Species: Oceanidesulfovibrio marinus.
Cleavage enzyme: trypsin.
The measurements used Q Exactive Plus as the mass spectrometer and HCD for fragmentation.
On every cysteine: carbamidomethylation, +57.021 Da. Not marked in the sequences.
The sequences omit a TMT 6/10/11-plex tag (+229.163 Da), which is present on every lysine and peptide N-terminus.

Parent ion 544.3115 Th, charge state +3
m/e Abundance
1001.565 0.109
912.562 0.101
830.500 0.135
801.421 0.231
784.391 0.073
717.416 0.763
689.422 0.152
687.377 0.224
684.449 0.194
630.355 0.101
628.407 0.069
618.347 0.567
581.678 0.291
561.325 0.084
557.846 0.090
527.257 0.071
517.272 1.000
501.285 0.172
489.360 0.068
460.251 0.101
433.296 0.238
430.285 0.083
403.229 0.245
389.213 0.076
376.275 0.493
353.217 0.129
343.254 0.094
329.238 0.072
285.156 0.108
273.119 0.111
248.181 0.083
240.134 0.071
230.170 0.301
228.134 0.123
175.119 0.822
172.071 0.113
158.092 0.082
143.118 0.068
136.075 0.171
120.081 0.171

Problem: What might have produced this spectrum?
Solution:
1. VTMGVLNGIGAVDR | near certain

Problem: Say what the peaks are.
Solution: y1-NH3 = 158.092, internal NG = 172.071, y1 = 175.119, internal LN = 228.134, whole tag = 230.170, y2-NH3 = 273.119, internal LNG = 285.156, b1 = 329.238, y3 = 389.213, b2 = 430.285, y4 = 460.251, y5 = 517.272, b3 = 561.325, b4 = 618.347, y6 = 630.355, y7 = 687.377, a5 = 689.422, b5 = 717.416, y8-NH3 = 784.391, y8 = 801.421, b6 = 830.500, b8 = 1001.565

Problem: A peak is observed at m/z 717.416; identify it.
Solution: The m/z 717.416 peak is b5, meaning the first 5 residues (VTMGV), charge 1+.

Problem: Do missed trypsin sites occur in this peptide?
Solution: Count: 0.